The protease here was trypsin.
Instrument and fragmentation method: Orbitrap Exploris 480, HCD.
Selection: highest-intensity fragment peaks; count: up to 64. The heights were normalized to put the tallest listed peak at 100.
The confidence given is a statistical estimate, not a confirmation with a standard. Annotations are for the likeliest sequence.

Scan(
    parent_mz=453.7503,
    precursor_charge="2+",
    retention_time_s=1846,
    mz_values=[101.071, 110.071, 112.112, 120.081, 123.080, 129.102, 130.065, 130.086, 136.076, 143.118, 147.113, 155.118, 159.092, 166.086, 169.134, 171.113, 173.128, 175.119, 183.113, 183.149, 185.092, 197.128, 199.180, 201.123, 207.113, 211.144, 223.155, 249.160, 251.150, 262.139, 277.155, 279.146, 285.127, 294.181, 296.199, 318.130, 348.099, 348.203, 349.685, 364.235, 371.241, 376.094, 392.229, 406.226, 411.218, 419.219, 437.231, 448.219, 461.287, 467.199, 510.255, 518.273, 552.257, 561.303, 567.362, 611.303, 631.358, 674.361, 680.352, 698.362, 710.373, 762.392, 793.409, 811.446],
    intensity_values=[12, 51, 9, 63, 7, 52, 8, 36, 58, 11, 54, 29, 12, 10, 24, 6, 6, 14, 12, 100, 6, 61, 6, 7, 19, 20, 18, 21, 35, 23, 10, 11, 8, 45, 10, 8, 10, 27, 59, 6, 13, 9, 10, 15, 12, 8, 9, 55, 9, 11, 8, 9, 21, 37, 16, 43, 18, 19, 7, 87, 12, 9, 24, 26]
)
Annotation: y1 = 147.11; y2 = 294.18; y4 = 510.26; y5 = 611.30; y6 = 710.37; b2 = 197.13; b3 = 296.20; y1-18 = 129.10; y1-17 = 130.09; y2-17 = 277.16; a1 = 112.11; a2 = 169.13; int TTD = 318.13; Imm-F = 120.08
Proposed peptide: [Delta:H(2)C(2)]-LGVTTDFK (confidence 50%) or anything else (confidence 50%)